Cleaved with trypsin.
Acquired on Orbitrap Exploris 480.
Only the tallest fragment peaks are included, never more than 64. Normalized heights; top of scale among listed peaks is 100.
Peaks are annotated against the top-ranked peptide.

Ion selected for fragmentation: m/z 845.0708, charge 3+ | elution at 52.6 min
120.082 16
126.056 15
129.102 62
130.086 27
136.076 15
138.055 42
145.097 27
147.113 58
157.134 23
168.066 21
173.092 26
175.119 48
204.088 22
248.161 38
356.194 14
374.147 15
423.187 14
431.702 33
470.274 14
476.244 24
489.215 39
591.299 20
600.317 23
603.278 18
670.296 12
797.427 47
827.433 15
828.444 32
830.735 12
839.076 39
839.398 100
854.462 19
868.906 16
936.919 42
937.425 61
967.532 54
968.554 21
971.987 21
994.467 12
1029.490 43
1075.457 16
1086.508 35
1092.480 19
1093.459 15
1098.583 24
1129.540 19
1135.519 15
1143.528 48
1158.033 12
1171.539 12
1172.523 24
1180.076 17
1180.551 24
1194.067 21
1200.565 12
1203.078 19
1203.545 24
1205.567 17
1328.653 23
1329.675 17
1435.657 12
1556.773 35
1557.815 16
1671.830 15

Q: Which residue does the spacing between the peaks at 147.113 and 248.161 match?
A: Delta = 101.048; match: threonine (T) (residue mass 101.048).

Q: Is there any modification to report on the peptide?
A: No modification to report.

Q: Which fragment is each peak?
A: y1 = 147.113 | y2 = 248.161 | y4 = 476.244 | y7^2 = 431.702 | y8^2 = 489.215 | y10^2 = 603.278 | y12 = 1435.657 | y15^2 = 868.906 | b7 = 797.427 | b8 = 854.462 | b9 = 967.532 | b10 = 1098.583 | b11^2 = 600.317 | b12 = 1328.653 | b14 = 1556.773 | b15 = 1671.830 | b17^2 = 971.987 | b18^2 = 1029.490 | b19^2 = 1086.508 | b20^2 = 1143.528 | b21^2 = 1194.067 | y1-H2O = 129.102 | y1-NH3 = 130.086 | y3-NH3^2 = 173.092 | y7-NH3^2 = 423.187 | b11-H2O^2 = 591.299 | a2 = 157.134 | p-H2O^3 = 839.076 | p-NH3^3 = 839.398 | internal LQN = 356.194

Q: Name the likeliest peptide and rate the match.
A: ALQNRVDGLMTEIDDRDDNNTK
Probability: 99%
Also possible: none found

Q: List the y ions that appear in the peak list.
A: y1, y2, y4, y7, y8, y10, y12 and y15.

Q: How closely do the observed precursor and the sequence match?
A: Calculated m/z: 845.0698; error: +1.2 ppm.

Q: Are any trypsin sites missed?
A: The missed-cleavage count is 2, with no cut after R5 and R16.

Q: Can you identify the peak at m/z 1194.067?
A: The ion at m/z 1194.067 is b21^2, corresponding to the first 21 residues (ALQNRVDGLMTEIDDRDDNNT), charge 2+.